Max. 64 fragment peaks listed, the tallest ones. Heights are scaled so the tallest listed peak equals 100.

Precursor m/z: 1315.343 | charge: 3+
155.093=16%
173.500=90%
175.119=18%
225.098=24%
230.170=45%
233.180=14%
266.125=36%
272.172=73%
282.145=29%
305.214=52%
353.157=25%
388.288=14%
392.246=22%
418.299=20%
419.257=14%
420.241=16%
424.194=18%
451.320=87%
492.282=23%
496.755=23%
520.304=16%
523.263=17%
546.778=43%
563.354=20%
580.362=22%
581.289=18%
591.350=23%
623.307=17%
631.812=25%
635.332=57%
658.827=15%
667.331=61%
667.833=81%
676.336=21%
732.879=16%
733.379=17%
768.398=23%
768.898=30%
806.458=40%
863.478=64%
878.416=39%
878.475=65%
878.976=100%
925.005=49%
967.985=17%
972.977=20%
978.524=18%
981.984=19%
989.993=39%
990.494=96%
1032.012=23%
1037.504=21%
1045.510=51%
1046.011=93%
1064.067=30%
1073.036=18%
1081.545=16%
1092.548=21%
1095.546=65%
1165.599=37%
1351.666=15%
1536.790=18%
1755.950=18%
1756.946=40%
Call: [+304.2071]-SQDGGELTSTALAMASHQVPPSPLVSTNGPEEK[+304.2071] 0.90
Modified residues: a TMTpro tag on the N-terminus and a TMTpro tag on K33
Molecular formula: C156[13C]14H277N41[15N]4O59S
Theoretical neutral mass: 3943.0130 Da
Cleavages seen: 13 of 32
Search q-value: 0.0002
From protein: Homer protein homolog 3 (Homer3, Q9Z2X5)
Protein positions: 120-152
Observed mass: 3943.007 Da
Order not fixed by the main ion series: G4-E6, L7-T8, S9-A11, L12-Q18, P20-V25, S26-N28, P30-E31
Peaks accounted for: 878.976 y14++ iso1; 1046.011 b18++ iso1; 451.320 y1+; 878.475 y14++; 863.478 y5+; 635.332 b3+; 305.214 cleaved tag; 1045.510 b18++; 806.458 y4+; 878.416 b6+; 1165.599 y8+; 282.145 int(PPS); 353.157 int(SHQ); 591.350 int(PPSPLV); 492.282 int(PPSPL); 580.362 y2+; 392.246 b1+; 1092.548 b8+; 1755.950 y14+; 424.194 int(ASHQ); 520.304 b2+; 1351.666 b11+

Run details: The sample under study is from Rattus norvegicus. Sample conditions: material: whole brain. Cleaved with trypsin. Acquisition: HCD on Orbitrap Fusion.